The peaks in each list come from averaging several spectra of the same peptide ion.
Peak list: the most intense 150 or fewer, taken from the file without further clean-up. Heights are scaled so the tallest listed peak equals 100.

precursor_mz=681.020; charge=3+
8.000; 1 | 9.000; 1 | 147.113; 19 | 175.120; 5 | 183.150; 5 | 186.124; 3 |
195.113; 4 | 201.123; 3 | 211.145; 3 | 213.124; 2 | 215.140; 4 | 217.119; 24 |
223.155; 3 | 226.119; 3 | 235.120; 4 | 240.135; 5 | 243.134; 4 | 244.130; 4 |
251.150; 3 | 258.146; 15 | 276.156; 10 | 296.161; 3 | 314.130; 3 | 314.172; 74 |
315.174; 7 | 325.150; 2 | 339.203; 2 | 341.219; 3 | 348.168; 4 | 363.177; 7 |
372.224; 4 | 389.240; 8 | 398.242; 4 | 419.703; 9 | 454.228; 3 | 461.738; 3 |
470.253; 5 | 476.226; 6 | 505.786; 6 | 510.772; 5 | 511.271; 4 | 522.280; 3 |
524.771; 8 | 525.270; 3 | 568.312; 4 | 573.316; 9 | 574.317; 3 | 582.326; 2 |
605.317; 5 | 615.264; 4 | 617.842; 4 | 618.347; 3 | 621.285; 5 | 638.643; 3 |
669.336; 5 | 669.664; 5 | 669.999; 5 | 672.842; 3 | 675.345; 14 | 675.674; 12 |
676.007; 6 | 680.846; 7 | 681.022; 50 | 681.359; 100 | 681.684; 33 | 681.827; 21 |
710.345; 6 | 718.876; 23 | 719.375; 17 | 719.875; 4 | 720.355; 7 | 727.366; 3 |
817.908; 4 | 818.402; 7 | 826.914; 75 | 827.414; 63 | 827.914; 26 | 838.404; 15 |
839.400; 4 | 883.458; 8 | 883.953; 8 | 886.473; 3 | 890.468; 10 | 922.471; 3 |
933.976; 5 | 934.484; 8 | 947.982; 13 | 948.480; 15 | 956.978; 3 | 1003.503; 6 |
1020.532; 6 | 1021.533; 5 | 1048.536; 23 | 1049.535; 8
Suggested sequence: HIRDRFNVPVSDTDIEK
Estimated confidence: 0.99
Chemical formula: C88H141N27O29; Theoretical neutral mass: 2040.0389 Da; Order not shown by the fragments: H1-I2, R5-N7, S11-D12, T13-D14
Peaks accounted for: 147.11 -> y1+, 215.14 -> int. IE-CO, 223.16 -> a2+, 243.13 -> int. IE, 251.15 -> b2+, 258.15 -> y2-H2O+, 276.16 -> y2+, 389.24 -> y3+, 461.74 -> b7-NH3++, 470.25 -> b7++, 522.28 -> b4+, 568.31 -> b9++, 605.32 -> y5+, 615.26 -> int. PVSDTD, 617.84 -> b10++, 618.35 -> b10++ isotope, 675.35 -> p-NH3+++, 675.67 -> p-NH3+++ isotope, 676.01 -> p-NH3+++ 2nd isotope, 681.02 -> p+++, 681.36 -> p+++ isotope, 681.68 -> p+++ 2nd isotope, 718.88 -> b12++, 719.38 -> b12++ isotope, 719.88 -> b12++ 2nd isotope, 817.91 -> y14++, 818.40 -> b14-NH3++, 826.91 -> b14++, 827.41 -> b14++ isotope, 827.91 -> b14++ 2nd isotope, 883.46 -> b15++, 883.95 -> b15++ isotope, 922.47 -> b7-NH3+, 947.98 -> b16++, 948.48 -> b16++ isotope, 1003.50 -> y9+

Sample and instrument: The specimen is from Escherichia coli. Note that fragmentation was by HCD.